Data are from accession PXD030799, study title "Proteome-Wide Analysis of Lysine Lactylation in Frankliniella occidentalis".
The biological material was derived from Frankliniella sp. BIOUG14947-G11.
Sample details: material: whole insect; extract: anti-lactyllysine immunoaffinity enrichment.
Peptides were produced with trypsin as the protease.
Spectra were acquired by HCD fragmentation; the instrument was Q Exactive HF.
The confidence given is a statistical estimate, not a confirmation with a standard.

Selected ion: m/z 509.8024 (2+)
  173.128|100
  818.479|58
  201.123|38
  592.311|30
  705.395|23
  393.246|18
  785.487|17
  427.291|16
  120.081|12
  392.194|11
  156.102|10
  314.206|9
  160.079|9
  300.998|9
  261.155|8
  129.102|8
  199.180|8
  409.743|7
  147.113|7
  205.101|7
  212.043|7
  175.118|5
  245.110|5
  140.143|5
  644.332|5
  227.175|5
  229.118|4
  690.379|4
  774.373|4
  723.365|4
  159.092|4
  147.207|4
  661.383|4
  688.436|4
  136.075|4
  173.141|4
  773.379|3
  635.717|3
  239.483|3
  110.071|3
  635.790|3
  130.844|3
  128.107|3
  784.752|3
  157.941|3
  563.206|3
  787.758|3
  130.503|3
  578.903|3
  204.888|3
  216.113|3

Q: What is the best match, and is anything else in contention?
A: SILLK[Lactyl]MNK
Reliability: good, 90%

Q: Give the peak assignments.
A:
129.102 → y1-18
147.113 → y1
173.128 → a2
199.180 → internal-IL-28
201.123 → b2
227.175 → internal-IL
261.155 → y2
314.206 → b3
392.194 → y3
409.743 → y6^2
427.291 → b4
592.311 → y4
705.395 → y5
818.479 → y6